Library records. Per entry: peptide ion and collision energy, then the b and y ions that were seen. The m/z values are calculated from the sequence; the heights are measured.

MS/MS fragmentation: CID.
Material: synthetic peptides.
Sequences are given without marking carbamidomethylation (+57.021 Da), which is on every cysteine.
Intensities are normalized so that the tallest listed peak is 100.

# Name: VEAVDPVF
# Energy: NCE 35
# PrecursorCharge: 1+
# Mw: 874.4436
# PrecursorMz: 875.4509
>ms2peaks
265.155 1 y2+
300.155 5 b3+
362.207 65 y3+
399.224 3 b4+
477.234 43 y4+
514.251 40 b5+
576.303 9 y5+
611.304 21 b6+
647.340 20 y6+
710.372 100 b7+
776.383 3 y7+

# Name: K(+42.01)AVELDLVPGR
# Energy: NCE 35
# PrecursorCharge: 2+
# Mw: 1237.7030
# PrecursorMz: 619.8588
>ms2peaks
175.119 1 y1+
242.150 5 b2+
329.193 100 y3+
341.218 11 b3+
428.262 21 y4+
470.261 6 b4+
541.346 8 y5+
583.345 7 b5+
656.373 16 y6+
698.372 6 b6+
769.457 12 y7+
811.456 18 b7+
898.499 18 y8+
910.524 77 b8+
997.568 16 y9+
1007.577 1 b9+
1068.605 1 y10+

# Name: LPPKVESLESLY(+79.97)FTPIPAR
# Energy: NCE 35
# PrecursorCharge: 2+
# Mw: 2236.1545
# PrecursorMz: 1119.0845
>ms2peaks
343.209 13 y3+
436.292 4 b4+
456.293 1 y4+
535.360 9 b5+
553.346 34 y5+
654.393 23 y6+
664.403 15 b6+
751.435 11 b7+
801.462 25 y7+
842.915 2 b14++
851.908 2 y14++
864.519 23 b8+
891.442 2 b15++
901.442 2 y15++
947.984 2 b16++
965.490 11 y16++
993.562 41 b9+
996.510 4 b17++
1014.016 100 y17++
1032.029 8 b18++
1044.491 39 y8+
1062.542 63 y18++
1080.594 15 b10+
1157.575 14 y9+
1193.678 24 b11+
1244.608 53 y10+
1373.650 21 y11+
1436.707 14 b12+
1486.734 13 y12+
1573.766 38 y13+
1583.776 18 b13+
1684.823 44 b14+
1702.809 13 y14+
1781.876 2 b15+
1801.877 19 y15+
1894.960 21 b16+
1929.972 29 y16+

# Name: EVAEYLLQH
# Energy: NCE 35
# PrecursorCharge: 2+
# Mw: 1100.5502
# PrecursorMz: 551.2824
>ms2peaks
156.077 2 y1+
229.118 8 b2+
284.135 10 y2+
300.155 2 b3+
397.219 66 y3+
401.708 5 y6++
429.198 6 b4+
437.227 22 y7++
486.761 1 y8++
510.303 65 y4+
592.261 4 b5+
673.367 100 y5+
705.345 8 b6+
802.409 18 y6+
818.429 4 b7+
873.446 39 y7+
946.488 2 b8+

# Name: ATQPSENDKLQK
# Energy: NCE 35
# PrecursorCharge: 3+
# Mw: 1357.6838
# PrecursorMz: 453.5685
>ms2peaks
147.113 4 y1+
173.092 10 b2+
275.171 4 y2+
301.151 4 b3+
316.192 3 y5++
373.214 5 y6++
388.255 5 y3+
398.203 1 b4+
437.735 5 y7++
481.251 2 y8++
485.235 2 b5+
486.225 2 b9++
516.350 2 y4+
529.777 100 y9++
542.767 2 b10++
593.807 37 y10++
606.796 4 b11++
614.278 6 b6+
631.377 1 y5+
644.331 8 y11++
728.321 1 b7+
745.420 1 y6+

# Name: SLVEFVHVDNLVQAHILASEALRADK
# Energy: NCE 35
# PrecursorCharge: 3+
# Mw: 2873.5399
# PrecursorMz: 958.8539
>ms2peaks
300.192 2 b3+
429.234 3 b4+
445.241 2 y8++
456.253 2 b8++
480.759 1 y9++
489.278 2 y4+
513.766 2 b9++
537.301 2 y10++
570.788 2 b10++
576.303 5 b5+
593.843 2 y11++
602.362 2 y5+
627.330 3 b11++
662.373 4 y12++
673.399 8 y6+
675.371 7 b6+
697.891 3 y13++
740.893 4 b13++
761.920 7 y14++
776.412 6 b14++
802.442 7 y7+
811.455 12 y15++
812.430 16 b7+
844.941 30 b15++
867.997 6 y16++
889.474 17 y8+
901.483 28 b16++
911.499 30 b8+
925.018 20 y17++
982.532 42 y18++
993.544 12 b18++
1026.526 8 b9+
1032.066 41 y19++
1037.060 7 b19++
1073.595 29 y10+
1100.595 100 y20++
1101.581 67 b20++
1137.100 7 b21++
1140.568 5 b10+
1150.130 38 y21++
1186.679 13 y11+
1193.642 7 b22++
1223.664 16 y22++
1253.652 6 b11+
1271.693 5 b23++
1288.185 7 y23++
1307.211 6 b24++
1323.738 5 y12+
1337.719 5 y24++
1352.721 8 b12+
1364.724 8 b25++
1394.775 3 y13+
1480.779 3 b13+
1522.834 4 y14+
1551.817 5 b14+

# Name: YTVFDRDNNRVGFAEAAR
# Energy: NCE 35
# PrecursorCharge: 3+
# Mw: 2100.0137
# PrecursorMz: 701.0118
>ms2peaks
265.118 3 b2+
317.193 19 y3+
446.236 4 y4+
488.770 4 y9++
517.273 9 y5+
545.791 7 y10++
602.813 100 y11++
626.282 3 b5+
641.302 18 b10++
660.326 12 y12++
664.341 7 y6+
719.347 3 b12++
721.363 34 y7+
738.377 8 y13++
782.383 5 b6+
792.881 3 b13++
820.431 32 y8+
828.400 11 b14++
869.424 1 y15++
892.921 43 b15++
897.410 66 b7+
918.959 3 y16++
928.440 32 b16++
963.958 27 b17++
1011.453 3 b8+
1125.496 3 b9+